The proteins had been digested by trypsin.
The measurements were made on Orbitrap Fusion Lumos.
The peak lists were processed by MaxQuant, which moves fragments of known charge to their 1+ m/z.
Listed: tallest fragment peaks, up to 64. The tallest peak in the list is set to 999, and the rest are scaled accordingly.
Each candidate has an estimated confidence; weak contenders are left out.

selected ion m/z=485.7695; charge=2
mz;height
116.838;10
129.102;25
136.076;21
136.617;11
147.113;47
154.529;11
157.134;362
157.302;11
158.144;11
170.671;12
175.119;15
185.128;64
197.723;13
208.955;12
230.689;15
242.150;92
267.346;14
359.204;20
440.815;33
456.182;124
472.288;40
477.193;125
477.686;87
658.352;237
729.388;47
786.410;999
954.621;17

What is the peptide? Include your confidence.
- AIGAGELSPR | confident

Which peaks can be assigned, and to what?
786.410 -> y8, 157.134 -> a2, 658.352 -> y6, 242.150 -> b3, 185.128 -> b2, 729.388 -> y7, 472.288 -> y4, 359.204 -> y3, 175.119 -> y1

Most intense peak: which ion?
The peak at m/z 786.410 is the ion y8, which here means the last 8 residues (GAGELSPR), charge 1+.

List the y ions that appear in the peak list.
y1, y3, y4, y6, y7 and y8.